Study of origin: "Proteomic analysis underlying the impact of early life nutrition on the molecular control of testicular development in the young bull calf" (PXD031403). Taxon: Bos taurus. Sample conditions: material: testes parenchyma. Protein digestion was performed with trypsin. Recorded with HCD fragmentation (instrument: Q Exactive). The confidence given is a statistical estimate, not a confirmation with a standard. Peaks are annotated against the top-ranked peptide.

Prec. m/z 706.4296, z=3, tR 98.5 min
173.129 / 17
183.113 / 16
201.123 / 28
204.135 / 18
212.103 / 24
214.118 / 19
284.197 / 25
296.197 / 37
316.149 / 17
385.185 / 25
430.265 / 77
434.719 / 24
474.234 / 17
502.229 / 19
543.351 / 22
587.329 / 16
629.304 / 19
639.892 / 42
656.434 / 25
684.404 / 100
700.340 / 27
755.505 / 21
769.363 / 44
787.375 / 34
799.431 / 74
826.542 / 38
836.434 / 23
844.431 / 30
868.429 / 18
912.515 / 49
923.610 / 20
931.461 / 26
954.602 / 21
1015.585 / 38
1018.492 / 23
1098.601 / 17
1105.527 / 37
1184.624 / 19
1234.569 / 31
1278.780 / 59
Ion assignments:
  430.265 y3 +PK(cm)K
  543.351 y4 +L
  656.434 y5 +L
  755.505 y6 +V
  826.542 y7 +A
  954.602 y8 +Q
  1278.780 y11 +PNI
  639.892 y11 2+
  201.123 b2 +VT
  183.113 b2-H2O
  296.197 b3-H2O
  173.129 a2
  214.118 int. GGV
  284.197 int. AVL
Likeliest peptide: VTIAQGGVLPNIQAVLLPK(cm)K
Confidence: 0.35
Close rivals: none
Precursor neutral mass: 2116.267 Da